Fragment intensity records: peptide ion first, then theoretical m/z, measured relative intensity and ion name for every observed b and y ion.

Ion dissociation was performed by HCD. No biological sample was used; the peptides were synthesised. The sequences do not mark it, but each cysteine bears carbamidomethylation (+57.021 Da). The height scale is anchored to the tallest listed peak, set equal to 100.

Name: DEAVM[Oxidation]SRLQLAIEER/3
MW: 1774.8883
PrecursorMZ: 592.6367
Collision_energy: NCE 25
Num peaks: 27
175.119 3 y_1
245.077 46 b_2
304.162 6 y_2
316.114 30 b_3
365.708 1 y_6++
403.179 2 b_7++
415.182 7 b_4
433.204 5 y_3
523.750 5 b_9++
546.288 12 y_4
562.218 1 b_5
564.330 4 y_9++
580.292 4 b_10++
607.846 26 y_10++
615.811 2 b_11++
617.325 15 y_5
672.353 1 b_12++
681.364 89 y_11++
730.409 11 y_6
730.898 54 y_12++
766.417 100 y_13++
805.351 2 b_7
830.938 1 y_14++
858.468 2 y_7
918.435 2 b_8
971.552 2 y_8
1046.494 2 b_9

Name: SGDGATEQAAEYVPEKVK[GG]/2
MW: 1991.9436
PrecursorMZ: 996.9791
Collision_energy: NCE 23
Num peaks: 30
261.156 11 y_1
360.224 7 y_2
388.146 2 b_5
488.319 5 y_3
489.194 3 b_6
617.362 1 y_4
618.237 3 b_7
714.414 100 y_5
746.295 5 b_8
803.410 4 y_13++
813.483 16 y_6
817.332 8 b_9
838.928 1 y_14++
866.905 2 b_17++
867.439 8 y_15++
888.369 7 b_10
924.952 2 y_16++
953.463 1 y_17++
976.546 13 y_7
1017.412 11 b_11
1105.589 11 y_8
1176.626 15 y_9
1180.475 14 b_12
1247.663 11 y_10
1279.544 43 b_13
1375.722 6 y_11
1504.764 3 y_12
1605.812 3 y_13
1633.734 1 b_16
1732.802 5 b_17

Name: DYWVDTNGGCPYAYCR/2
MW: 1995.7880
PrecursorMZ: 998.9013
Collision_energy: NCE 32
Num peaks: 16
175.119 16 y_1
279.098 24 b_2
335.150 30 y_2
465.177 57 b_3
498.213 37 y_3
564.245 10 b_4
569.250 30 y_4
732.313 6 y_5
829.366 100 y_6
989.397 22 y_7
1046.418 22 y_8
1103.440 54 y_9
1217.483 47 y_10
1318.530 47 y_11
1433.557 96 y_12
1532.626 37 y_13

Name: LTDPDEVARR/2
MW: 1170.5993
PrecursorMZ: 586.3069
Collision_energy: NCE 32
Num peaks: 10
175.119 5 y_1
215.139 2 b_2
315.688 14 y_5++
421.728 100 y_7++
479.241 4 y_8++
501.326 2 y_4
529.765 3 y_9++
630.368 2 y_5
842.448 2 y_7
997.495 2 b_9

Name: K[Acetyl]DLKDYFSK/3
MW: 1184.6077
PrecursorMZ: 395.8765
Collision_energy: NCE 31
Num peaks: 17
147.113 45 y_1
234.145 100 y_2
272.642 2 y_4++
286.140 66 b_2
321.676 18 b_5++
381.213 71 y_3
394.203 27 y_6++
399.224 28 b_3
450.745 30 y_7++
476.742 2 b_7++
508.258 35 y_8++
544.277 41 y_4
642.346 32 b_5
659.304 81 y_5
787.398 49 y_6
805.409 15 b_6
1015.509 3 y_8

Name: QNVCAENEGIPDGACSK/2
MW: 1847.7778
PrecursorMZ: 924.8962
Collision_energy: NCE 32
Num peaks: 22
147.113 1 y_1
234.145 4 y_2
243.109 14 b_2
342.177 11 b_3
394.175 17 y_3
465.213 8 y_4
502.208 2 b_4
522.234 22 y_5
573.245 1 b_5
637.261 4 y_6
702.288 1 b_6
734.314 100 y_7
847.398 3 y_8
904.419 12 y_9
1002.395 1 b_9
1033.462 4 y_10
1115.479 1 b_10
1147.505 6 y_11
1276.547 4 y_12
1347.584 4 y_13
1507.615 4 y_14
1606.684 2 y_15

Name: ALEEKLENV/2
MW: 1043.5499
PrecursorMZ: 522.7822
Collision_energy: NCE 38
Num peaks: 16
118.086 27 y_1
185.128 100 b_2
232.129 32 y_2
314.171 19 b_3
361.172 5 y_3
443.214 15 b_4
464.243 25 b_8++
474.256 6 y_4
487.264 4 y_8++
571.309 8 b_5
602.351 30 y_5
684.393 23 b_6
731.393 19 y_6
813.435 13 b_7
860.436 26 y_7
927.478 4 b_8

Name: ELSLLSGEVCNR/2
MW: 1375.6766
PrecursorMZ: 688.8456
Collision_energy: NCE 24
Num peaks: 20
175.119 1 y_1
243.134 10 b_2
289.162 3 y_2
330.166 11 b_3
443.250 16 b_4
449.193 10 y_3
467.724 4 y_8++
524.266 3 y_9++
548.261 11 y_4
556.334 12 b_5
567.782 5 y_10++
643.366 5 b_6
677.304 6 y_5
734.325 44 y_6
821.357 100 y_7
829.430 2 b_8
928.499 1 b_9
934.441 42 y_8
1047.525 8 y_9
1134.557 15 y_10